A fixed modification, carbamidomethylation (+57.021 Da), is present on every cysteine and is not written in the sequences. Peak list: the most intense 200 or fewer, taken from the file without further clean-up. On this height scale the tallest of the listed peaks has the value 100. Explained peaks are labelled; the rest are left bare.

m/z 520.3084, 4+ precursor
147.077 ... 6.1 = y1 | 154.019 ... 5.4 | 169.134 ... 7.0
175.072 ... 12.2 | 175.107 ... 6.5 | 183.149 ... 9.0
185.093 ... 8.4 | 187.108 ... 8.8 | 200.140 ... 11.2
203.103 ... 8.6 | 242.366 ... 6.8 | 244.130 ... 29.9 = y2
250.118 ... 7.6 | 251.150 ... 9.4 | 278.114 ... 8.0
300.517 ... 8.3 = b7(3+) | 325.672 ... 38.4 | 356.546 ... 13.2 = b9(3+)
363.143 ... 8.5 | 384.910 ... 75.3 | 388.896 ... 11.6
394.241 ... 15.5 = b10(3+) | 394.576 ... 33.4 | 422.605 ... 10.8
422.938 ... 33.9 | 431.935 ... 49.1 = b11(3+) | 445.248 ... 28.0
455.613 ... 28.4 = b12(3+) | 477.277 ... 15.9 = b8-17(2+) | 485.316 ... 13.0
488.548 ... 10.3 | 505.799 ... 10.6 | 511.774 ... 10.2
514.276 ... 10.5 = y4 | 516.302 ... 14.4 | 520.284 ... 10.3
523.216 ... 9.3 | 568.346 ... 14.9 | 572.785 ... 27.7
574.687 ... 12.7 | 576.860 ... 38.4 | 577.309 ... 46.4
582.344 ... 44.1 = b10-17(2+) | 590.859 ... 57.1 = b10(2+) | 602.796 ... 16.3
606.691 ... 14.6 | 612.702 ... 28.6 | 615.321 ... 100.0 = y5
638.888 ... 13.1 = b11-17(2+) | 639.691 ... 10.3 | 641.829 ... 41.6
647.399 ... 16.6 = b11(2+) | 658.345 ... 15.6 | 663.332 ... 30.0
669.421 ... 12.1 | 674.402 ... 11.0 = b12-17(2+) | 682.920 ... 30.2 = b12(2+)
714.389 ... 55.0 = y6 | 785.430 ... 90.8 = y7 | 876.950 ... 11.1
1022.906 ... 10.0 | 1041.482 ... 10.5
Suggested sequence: VARYRPRAPIIAVTRNPQ (high)
Mods: none
Chemical formula: C92H156N32O23
Calculated mass: 2077.2021 Da
Precursor error: +1.1 ppm
Share of listed intensity explained: 44%
Bond coverage: 9 of 17
Source protein: Pyruvate kinase PKM (Pkm, P52480)
Protein positions: 441-458
Neutral mass: 2077.204 Da

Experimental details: These are peptides measured without any protease digest. The peptides were measured on Q Exactive.